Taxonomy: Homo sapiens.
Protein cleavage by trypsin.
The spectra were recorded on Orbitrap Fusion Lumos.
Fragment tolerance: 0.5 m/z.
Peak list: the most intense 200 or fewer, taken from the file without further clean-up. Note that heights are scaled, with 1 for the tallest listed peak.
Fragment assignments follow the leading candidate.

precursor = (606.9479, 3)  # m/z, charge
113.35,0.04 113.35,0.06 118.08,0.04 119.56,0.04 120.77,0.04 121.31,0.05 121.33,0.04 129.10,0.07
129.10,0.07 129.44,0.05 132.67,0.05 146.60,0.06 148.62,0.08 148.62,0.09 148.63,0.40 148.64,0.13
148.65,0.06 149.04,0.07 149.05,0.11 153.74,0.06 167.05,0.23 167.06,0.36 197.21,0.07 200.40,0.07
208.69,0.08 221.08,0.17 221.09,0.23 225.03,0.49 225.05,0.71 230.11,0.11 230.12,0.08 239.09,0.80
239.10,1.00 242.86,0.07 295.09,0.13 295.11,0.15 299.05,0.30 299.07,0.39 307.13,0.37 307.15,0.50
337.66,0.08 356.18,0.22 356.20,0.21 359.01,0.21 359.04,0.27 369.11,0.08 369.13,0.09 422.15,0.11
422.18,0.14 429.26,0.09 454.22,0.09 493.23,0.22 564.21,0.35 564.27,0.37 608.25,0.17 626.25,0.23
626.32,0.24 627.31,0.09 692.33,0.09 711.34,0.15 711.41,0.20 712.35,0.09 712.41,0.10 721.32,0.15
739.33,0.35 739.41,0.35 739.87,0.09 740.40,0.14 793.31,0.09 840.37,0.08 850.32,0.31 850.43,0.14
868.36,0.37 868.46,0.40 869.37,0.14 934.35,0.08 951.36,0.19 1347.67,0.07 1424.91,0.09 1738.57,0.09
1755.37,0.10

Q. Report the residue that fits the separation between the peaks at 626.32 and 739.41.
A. A gap of 113.09 fits leucine or isoleucine (L/I), residue mass 113.08.

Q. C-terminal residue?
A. K (lysine).

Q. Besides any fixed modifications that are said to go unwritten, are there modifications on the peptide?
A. Yes, list carbamidomethylation on C16.

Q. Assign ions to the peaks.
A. 307.15 [y2+], 422.18 [y3+], 493.23 [y4+], 564.27 [y5+], 692.33 [y6+], 793.31 [y7+], 850.32 [y8+], 951.36 [y9+], 1347.67 [y13+], 626.32 [b6+], 739.41 [b7+], 868.46 [b8+], 129.10 [y1-H2O+], 934.35 [y9-NH3+], 454.22 [b4-H2O+], 721.32 [b7-H2O+], 711.41 [a7+], 627.31 [b6+ isotope], 869.37 [b8+ isotope]

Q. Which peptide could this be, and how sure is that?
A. EGREPGLETGTQAADC(+57.02)K
P(correct): 99%

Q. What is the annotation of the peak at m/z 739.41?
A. The peak at m/z 739.41 is assigned to b7+, which represents the first 7 residues (EGREPGL), charge 1+.

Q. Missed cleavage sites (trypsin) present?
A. The count is 1, after R3.